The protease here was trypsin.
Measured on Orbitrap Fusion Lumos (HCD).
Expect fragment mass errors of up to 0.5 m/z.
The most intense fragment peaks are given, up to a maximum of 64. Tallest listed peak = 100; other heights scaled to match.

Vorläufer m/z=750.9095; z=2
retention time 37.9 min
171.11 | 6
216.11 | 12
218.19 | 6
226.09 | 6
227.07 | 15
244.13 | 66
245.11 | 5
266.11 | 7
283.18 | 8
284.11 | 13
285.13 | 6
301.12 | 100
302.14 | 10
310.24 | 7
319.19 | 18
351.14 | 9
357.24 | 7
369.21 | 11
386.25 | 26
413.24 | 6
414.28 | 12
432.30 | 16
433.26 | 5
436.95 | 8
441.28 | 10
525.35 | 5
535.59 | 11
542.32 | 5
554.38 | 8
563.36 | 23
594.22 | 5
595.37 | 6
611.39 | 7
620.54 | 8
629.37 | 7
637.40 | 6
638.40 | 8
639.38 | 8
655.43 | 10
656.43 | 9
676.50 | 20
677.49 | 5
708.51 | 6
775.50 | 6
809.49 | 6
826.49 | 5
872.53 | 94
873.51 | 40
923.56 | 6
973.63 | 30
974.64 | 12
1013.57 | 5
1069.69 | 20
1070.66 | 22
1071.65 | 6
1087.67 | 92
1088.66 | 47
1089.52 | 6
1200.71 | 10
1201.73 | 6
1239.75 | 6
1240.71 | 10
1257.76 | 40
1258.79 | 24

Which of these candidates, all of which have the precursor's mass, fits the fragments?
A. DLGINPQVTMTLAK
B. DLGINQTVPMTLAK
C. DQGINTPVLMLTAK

Answer: C

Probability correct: 0.99
Assigned peaks: a2 = 216.11 | y2 = 218.19 | b2-H2O = 226.09 | b2-NH3 = 227.07 | b2 = 244.13 | b3-H2O = 283.18 | b3-NH3 = 284.11 | b3 = 301.12 | y3 = 319.19 | a4 = 386.25 | b4 = 414.28 | y4 = 432.30 | y4 isotope = 433.26 | y8++ = 436.95 | y5 = 563.36 | b6-H2O = 611.39 | b6 = 629.37 | y6 = 676.50 | y6 isotope = 677.49 | b7-H2O = 708.51 | y7 = 775.50 | y8 = 872.53 | y8 isotope = 873.51 | y9 = 973.63 | y9 isotope = 974.64 | y10-H2O or b10 = 1069.69 | y10-NH3 = 1070.66 | y10-NH3 isotope = 1071.65 | y10 = 1087.67 | y10 isotope = 1088.66 | y11 = 1200.71 | y11 isotope = 1201.73 | y12-H2O = 1239.75 | y12-NH3 = 1240.71 | y12 = 1257.76 | y12 isotope = 1258.79